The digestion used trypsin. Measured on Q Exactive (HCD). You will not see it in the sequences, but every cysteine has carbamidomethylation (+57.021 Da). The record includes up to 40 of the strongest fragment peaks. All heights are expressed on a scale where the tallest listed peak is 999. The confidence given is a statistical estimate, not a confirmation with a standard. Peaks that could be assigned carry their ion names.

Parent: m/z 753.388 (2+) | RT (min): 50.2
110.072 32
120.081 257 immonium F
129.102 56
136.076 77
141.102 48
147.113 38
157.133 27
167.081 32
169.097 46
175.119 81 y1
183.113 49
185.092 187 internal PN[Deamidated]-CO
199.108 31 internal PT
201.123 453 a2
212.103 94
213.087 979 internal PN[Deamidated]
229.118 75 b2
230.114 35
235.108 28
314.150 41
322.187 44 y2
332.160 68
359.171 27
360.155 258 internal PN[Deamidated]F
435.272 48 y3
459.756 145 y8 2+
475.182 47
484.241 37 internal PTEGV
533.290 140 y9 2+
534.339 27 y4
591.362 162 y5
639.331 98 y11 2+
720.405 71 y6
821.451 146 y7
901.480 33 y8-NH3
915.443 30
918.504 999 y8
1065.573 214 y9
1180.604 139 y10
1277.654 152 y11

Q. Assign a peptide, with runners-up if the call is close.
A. {"DIPN[Deamidated]FPTEGVIFR": 0.99}

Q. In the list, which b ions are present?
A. b2.

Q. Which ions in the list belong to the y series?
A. y1, y2, y3, y4, y5, y6, y7, y8, y9, y10 and y11.